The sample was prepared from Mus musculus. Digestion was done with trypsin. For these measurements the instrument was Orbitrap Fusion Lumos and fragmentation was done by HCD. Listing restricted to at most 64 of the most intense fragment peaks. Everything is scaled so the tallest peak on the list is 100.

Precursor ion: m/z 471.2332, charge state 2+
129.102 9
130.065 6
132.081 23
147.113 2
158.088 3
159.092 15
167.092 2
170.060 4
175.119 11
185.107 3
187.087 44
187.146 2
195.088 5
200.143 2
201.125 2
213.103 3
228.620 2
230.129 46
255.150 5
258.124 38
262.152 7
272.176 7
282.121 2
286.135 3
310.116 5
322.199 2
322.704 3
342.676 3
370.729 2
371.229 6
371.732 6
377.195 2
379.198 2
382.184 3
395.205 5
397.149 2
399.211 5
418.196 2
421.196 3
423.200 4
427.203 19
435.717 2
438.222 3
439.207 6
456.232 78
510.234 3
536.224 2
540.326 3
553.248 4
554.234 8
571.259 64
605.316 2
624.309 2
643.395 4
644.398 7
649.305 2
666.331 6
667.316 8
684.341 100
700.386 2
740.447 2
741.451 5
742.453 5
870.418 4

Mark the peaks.
Imm-W 159.09, int(GH-CO) 167.09, y1 175.12, int(GH) 195.09, y4++ 228.62, a2 230.13, b2 258.12, y2 262.15, int(GHS) 282.12, y5++ 286.14, int(DGH) 310.12, y6++ 342.68, y3-NH3 382.18, int(DGHS) 397.15, y3 399.21, int(LDGH) 423.20, y7-NH3++ 427.20, y7++ 435.72, y4-H2O 438.22, y4-NH3 439.21, y4 456.23, y5-H2O 553.25, y5-NH3 554.23, y5 571.26, y6-H2O 666.33, y6-NH3 667.32, y6 684.34, y7 870.42

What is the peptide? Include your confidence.
#1 AWLDGHSR: almost certain

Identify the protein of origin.
3-hydroxyanthranilate 3,4-dioxygenase (Haao, Q78JT3), residues 185 to 192.

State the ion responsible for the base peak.
Identity of m/z 684.341: y6 - the last 6 residues (LDGHSR), charge 1+.

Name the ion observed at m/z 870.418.
m/z 870.418 is due to y7, that is, the last 7 residues (WLDGHSR), charge 1+.

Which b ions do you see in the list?
b2.